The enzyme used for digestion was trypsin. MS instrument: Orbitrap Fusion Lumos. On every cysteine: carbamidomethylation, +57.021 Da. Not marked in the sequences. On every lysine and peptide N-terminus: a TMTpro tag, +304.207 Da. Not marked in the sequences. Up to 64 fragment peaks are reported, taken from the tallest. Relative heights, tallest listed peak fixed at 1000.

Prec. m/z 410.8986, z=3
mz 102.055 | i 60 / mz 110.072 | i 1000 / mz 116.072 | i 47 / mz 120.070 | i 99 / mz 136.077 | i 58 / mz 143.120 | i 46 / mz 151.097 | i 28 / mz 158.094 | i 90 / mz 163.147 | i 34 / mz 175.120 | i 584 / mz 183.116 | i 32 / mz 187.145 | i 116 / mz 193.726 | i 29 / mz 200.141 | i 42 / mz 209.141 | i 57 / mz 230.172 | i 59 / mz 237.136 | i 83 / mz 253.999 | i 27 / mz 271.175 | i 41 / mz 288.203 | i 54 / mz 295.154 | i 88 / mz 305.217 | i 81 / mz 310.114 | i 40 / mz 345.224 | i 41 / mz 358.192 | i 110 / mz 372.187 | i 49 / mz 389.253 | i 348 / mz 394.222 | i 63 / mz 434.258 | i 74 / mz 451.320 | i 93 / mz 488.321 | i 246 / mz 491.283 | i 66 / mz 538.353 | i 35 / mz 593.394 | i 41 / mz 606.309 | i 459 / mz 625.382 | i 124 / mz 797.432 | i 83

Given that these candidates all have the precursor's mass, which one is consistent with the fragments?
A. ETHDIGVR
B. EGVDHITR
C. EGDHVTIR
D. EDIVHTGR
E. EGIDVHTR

Candidate C. Looking at matched b and y ions, we get 3 for A, 5 for B, 10 for C, 3 for D and 4 for E.

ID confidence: very high, 99%
Annotation: 102.055 -> immonium E, 110.072 -> immonium H, 158.094 -> y1-NH3, 175.120 -> y1, 209.141 -> HV-CO internal, 237.136 -> HV internal, 271.175 -> y2-NH3, 288.203 -> y2, 305.217 -> tag ion, 310.114 -> GDH internal, 372.187 -> b4^2, 389.253 -> y3, 434.258 -> b1, 488.321 -> y4, 491.283 -> b2, 606.309 -> b3, 625.382 -> y5, 797.432 -> y7